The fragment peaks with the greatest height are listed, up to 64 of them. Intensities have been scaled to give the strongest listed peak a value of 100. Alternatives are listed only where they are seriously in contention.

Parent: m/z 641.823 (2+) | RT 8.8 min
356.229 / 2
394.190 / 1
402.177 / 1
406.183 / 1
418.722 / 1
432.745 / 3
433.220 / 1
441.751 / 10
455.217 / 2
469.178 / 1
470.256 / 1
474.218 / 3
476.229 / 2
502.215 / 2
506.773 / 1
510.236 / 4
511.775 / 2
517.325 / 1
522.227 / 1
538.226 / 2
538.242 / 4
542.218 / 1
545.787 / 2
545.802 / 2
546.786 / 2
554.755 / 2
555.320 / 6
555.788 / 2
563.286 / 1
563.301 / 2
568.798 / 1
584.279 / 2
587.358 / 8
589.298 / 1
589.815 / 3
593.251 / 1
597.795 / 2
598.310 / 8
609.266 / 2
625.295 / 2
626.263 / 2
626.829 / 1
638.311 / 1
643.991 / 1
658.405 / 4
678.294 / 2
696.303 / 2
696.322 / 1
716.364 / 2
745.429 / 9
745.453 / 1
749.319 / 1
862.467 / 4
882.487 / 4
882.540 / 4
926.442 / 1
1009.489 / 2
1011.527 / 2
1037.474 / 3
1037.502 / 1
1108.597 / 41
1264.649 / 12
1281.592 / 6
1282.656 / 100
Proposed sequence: SSPEHSAAAAQVK [99%]
Mods: none; Chemical formula: C53H87N17O20; Theoretical neutral mass: 1281.6313 Da; Explained intensity: 68%; Cleavages seen: 9 of 12
Explained peaks: 432.75 -> y9-H2O++, 441.75 -> y9++, 455.22 -> b10++, 510.24 -> b11-H2O++, 538.23 -> b5, 545.79 -> y11-H2O++, 587.36 -> y6, 589.30 -> y12-H2O++, 598.31 -> y12++, 658.41 -> y7, 678.29 -> b7-H2O, 696.30 -> b7, 745.43 -> y8, 749.32 -> b8-H2O, 882.49 -> y9, 1011.53 -> y10, 1037.47 -> b11, 1108.60 -> y11, 1282.66 -> prec

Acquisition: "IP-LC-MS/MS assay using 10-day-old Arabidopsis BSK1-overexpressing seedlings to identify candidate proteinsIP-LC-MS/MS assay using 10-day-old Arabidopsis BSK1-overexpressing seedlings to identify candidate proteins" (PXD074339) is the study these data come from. The sample analysed here came from Arabidopsis thaliana. The sample: material: seedlings; time: 10 days; extract: anti-GFP immunoprecipitation. Proteolysis was carried out with trypsin. The fragmentation method was CID, and the measurements were made on timsTOF Pro.